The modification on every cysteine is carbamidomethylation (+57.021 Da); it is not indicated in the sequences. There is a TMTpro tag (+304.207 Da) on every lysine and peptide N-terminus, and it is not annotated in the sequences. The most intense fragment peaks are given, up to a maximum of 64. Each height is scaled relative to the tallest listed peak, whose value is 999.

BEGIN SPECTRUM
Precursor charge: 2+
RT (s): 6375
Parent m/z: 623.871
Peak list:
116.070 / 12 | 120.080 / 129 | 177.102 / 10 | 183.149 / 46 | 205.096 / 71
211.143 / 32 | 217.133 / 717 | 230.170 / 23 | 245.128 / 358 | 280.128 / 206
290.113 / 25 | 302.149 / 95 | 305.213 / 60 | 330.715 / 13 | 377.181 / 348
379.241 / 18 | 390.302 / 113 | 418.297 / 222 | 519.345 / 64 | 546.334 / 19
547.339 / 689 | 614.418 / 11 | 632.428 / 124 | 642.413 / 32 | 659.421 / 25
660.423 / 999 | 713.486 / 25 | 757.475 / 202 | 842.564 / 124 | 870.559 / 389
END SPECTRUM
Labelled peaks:
ion	m/z
y3+ +FGG	280.128
y4+ +P	377.181
b1+ +I	418.297
b2+ +E	547.339
b3+ +I	660.423
b4+ +P	757.475
b5+ +L	870.559
b3-H2O+	642.413
a1+	390.302
a2+	519.345
a3+	632.428
a5+	842.564
int. FG-CO	177.102
int. IP-CO	183.149
int. FG	205.096
int. IP	211.143
int. PF-CO	217.133
int. PF	245.128
int. PFG	302.149
F immonium	120.080
whole tag	305.213
Top candidate: IEIPLPFGG
Estimated confidence: 99%
Alternative assignments: n/a
Share of listed intensity explained: 97%
Cleavages seen: 6 of 8
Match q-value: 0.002
Source protein: Apolipoprotein B-100 (APOB, P04114)
Species: Homo sapiens
Specificity: one end was not made by the enzyme
Residues the ladder does not order: F7-G9

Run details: The sample is from Homo sapiens. Cleaved with trypsin. Acquisition details: instrument Orbitrap Exploris 480, fragmentation HCD.